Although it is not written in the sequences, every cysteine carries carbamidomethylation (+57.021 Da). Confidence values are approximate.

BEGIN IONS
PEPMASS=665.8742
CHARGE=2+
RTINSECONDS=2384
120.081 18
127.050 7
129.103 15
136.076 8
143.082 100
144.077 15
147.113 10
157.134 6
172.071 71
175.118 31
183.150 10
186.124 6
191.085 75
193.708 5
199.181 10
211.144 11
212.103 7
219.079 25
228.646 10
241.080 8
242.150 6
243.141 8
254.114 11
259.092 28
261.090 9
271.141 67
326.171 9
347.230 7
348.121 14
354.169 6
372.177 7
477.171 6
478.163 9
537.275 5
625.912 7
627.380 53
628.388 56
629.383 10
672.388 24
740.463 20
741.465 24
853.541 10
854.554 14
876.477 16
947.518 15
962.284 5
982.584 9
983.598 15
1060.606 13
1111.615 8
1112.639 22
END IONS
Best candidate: NGVLAGFPLDSLK - 99%
Chemical formula: C61H99N15O18 | Monoisotopic mass: 1329.7293 Da | Share of listed intensity explained: 32% | Cleavages seen: 7 of 12
Labelled peaks:
b2: 172.071
b3: 271.141
y6: 672.388
Imm-F: 120.081
y8: 876.477
y9: 947.518
y1-H2O: 129.103
a2: 144.077
y10: 1060.606
b3-NH3: 254.114
y1: 147.113
internal PLD: 326.171
a3: 243.141
y3: 347.230
internal LAG: 242.150

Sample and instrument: Cleavage enzyme: trypsin. The instrument in this experiment was Q Exactive HF; ions were fragmented by HCD.